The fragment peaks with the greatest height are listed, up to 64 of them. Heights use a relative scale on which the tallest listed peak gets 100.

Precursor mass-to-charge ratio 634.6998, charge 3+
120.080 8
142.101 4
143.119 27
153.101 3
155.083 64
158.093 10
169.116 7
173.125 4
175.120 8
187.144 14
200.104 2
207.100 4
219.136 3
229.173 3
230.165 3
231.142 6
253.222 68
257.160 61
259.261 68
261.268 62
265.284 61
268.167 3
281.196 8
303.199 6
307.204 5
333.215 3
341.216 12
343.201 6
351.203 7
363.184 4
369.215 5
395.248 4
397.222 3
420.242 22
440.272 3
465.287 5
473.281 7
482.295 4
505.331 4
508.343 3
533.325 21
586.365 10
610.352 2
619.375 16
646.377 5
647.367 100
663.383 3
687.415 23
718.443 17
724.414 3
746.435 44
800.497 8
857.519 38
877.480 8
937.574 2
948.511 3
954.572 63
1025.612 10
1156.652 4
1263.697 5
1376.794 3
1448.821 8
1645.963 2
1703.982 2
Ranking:
- (+304.21)-DLNVMAPGLTIQAVR | high, 99%
Molecular formula: C77[13C]7H145N21[15N]2O24S | Theoretical neutral mass: 1901.0729 Da | Bonds covered: 12 of 14 | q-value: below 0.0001 | Residues the ladder does not order: Q12-V14
Explained peaks: y1+ = 175.120, y4+ = 473.281, y5+ = 586.365, y6+ = 687.415, y7+ = 800.497, y8+ = 857.519, y9+ = 954.572, y10+ = 1025.612, y11+ = 1156.652, b1+ = 420.242, b2+ = 533.325, b3+ = 647.367, b4+ = 746.435, b5+ = 877.480, b6+ = 948.511, y1-NH3+ = 158.093, y2-NH3+ = 257.160, a2+ = 505.331, a3+ = 619.375, a4+ = 718.443, int. PG = 155.083, int. QA = 200.104, int. PGL = 268.167, int. PGLT = 369.215, int. PGLTI = 482.295, int. PGLTIQ = 610.352

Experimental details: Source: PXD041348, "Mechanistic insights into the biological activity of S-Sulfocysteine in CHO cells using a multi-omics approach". Sample from Cricetulus griseus. Cell pellets lysed in RIPA, reduced/alkylated, on-bead trypsin digestion (KingFisher), TMTpro 16plex labeling, mixed, high-pH reversed-phase fractionation; nanoLC on Aurora C18 column with timsTOF Pro in DDA-PASEF positive mode. Peptides were generated by digestion with trypsin. The mass spectrometer used for acquisition was timsTOF Pro.